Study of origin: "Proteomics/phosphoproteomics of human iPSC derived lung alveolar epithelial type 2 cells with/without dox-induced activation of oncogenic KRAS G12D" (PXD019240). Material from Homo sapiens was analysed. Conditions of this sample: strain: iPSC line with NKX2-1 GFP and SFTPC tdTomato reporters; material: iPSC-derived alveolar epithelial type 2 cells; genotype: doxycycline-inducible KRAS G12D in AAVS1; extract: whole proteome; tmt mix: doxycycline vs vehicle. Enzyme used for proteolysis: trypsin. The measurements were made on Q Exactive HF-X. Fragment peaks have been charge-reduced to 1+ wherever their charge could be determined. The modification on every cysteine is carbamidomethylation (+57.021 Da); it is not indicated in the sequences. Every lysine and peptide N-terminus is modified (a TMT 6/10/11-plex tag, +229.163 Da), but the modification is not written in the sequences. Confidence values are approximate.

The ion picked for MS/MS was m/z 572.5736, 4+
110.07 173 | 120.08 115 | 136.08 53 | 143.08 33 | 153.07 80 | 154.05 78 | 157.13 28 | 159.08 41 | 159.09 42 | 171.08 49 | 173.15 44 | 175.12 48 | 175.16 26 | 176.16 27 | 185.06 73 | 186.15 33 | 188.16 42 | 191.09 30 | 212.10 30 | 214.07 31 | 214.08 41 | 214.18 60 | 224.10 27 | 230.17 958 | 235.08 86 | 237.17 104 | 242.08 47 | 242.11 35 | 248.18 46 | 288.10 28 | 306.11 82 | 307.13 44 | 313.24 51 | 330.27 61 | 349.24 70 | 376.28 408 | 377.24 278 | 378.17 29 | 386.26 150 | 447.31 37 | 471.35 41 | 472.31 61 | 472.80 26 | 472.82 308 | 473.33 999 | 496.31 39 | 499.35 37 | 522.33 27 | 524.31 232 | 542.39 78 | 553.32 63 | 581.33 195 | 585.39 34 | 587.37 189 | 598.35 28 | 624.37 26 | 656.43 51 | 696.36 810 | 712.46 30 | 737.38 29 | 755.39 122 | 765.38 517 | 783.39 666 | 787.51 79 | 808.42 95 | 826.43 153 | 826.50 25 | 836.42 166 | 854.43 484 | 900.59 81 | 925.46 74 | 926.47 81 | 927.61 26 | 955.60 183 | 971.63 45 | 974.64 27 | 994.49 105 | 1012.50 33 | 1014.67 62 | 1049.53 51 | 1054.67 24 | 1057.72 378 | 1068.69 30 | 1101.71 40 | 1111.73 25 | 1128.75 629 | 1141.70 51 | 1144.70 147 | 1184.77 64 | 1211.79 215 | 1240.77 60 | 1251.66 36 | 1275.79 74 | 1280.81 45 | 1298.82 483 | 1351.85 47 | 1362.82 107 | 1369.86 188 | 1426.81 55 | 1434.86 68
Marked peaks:
- 376.28: y1
- 473.33: y2
- 237.17: y2^2
- 587.37: y3
- 472.82: y4^2
- 1057.72: y5
- 1128.75: y6
- 1275.79: y7
- 1362.82: y8
- 377.24: b1
- 524.31: b2
- 581.33: b3
- 696.36: b4
- 783.39: b5
- 854.43: b6
- 925.46: b7
- 1012.50: b8
- 927.61: y4-NH3
- 1111.73: y6-NH3
- 1211.79: y7-CH4SO
- 1298.82: y8-CH4SO
- 1369.86: y9-CH4SO
- 765.38: b5-H2O
- 836.42: b6-H2O
- 994.49: b8-H2O
- 349.24: a1
- 496.31: a2
- 755.39: a5
- 826.43: a6
- 143.08: internal AA
- 159.08: internal SA
- 212.10: internal NP
- 235.08: internal SM(+15.99)
- 288.10: internal ASM(+15.99)-H2O
- 306.11: internal ASM(+15.99)
- 471.35: internal IK
- 472.31: internal KN
- 542.39: internal AIK
- 585.39: internal IKN
- 656.43: internal AIKN
- 120.08: immonium F
- 230.17: tag ion
- 926.47: b7 13C
Candidate: FFGDSAASM(+15.99)AIKNPK
Posterior probability: 99%
Mods: oxidation on M9
Chemical formula: C95[13C]12H170N21[15N]3O28S
Intensity explained: 76%
Cleavages seen: 14 of 14
Species: Homo sapiens
Observed mass: 2286.265 Da